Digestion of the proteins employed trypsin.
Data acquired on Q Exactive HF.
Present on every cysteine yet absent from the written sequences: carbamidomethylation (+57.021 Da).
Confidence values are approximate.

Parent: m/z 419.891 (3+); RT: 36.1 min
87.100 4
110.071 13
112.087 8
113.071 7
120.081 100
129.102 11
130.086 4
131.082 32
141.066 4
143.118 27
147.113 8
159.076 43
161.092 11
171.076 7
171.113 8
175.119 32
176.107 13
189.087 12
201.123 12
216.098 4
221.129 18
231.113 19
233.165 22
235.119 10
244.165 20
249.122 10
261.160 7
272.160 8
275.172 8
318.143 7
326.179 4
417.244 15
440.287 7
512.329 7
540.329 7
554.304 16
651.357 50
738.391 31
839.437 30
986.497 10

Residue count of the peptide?
The peptide is 11 residues long.

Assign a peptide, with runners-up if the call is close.
- TGLFTSPHLER - secure

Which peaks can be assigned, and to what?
[(110.071, "imm(H)"), (112.087, "imm(R-17)"), (120.081, "imm(F)"), (131.082, "a(2)"), (141.066, "b(2)-18"), (143.118, "internal-GL-28"), (159.076, "b(2)"), (161.092, "internal-TS-28"), (171.076, "internal-TS-18"), (171.113, "internal-GL"), (175.119, "y(1)"), (189.087, "internal-TS"), (221.129, "internal-FT-28"), (231.113, "internal-FT-18"), (233.165, "internal-LF-28"), (235.119, "internal-PH"), (244.165, "a(3)"), (249.122, "internal-FT"), (261.160, "internal-LF"), (272.160, "b(3)"), (326.179, "y(5)^2"), (417.244, "y(3)"), (554.304, "y(4)"), (651.357, "y(5)"), (738.391, "y(6)"), (839.437, "y(7)"), (986.497, "y(8)")]

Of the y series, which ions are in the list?
y1, y3, y4, y5, y6, y7 and y8.

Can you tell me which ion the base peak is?
m/z 120.081 represents imm(F), namely the immonium ion of phenylalanine.

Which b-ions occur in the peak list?
b2 and b3.